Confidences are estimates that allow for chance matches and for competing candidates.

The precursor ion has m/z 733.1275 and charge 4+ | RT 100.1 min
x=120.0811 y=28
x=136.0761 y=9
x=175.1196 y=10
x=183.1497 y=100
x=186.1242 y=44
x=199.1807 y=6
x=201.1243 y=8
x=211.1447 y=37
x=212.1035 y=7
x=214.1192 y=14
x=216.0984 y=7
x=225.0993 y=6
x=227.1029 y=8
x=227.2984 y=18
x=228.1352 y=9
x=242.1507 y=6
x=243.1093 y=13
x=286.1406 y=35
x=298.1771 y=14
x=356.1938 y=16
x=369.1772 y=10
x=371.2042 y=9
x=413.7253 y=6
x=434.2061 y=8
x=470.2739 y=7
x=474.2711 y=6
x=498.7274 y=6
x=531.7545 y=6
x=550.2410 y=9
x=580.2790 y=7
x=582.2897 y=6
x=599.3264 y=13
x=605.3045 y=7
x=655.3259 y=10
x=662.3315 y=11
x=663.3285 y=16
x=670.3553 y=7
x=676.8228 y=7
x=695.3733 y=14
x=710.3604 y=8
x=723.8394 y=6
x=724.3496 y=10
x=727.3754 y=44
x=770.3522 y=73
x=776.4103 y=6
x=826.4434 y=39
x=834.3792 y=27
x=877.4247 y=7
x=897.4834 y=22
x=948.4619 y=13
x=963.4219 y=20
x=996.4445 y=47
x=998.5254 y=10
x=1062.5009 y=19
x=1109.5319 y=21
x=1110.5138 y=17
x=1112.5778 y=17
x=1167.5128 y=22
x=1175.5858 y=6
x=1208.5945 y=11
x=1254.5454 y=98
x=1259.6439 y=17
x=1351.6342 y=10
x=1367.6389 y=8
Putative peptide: GDLLNASYYHIVNPLFNTAVGAEVSHK
Assignment confidence: 0.90
Mods: none
Molecular formula: C133H201N35O40
Calculated monoisotopic mass: 2928.4770 Da
Bonds covered: 10 of 26
Ions assigned: 120.08 [imm F]; 136.08 [imm Y]; 228.14 [int(AVG)]; 286.14 [b3]; 371.20 [y3]; 413.73 [y8^2]; 434.21 [int(FNTA)]; 470.27 [y4]; 582.29 [y5-NH3]; 670.36 [y6]; 727.38 [y7]; 826.44 [y8]; 897.48 [y9]; 998.53 [y10]; 1112.58 [y11]; 1259.64 [y12]

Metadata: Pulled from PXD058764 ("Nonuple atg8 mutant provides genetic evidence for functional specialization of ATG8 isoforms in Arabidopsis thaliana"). Sample source (organism): Arabidopsis thaliana. Cleaved with trypsin. Acquired on Orbitrap Exploris 480 with HCD.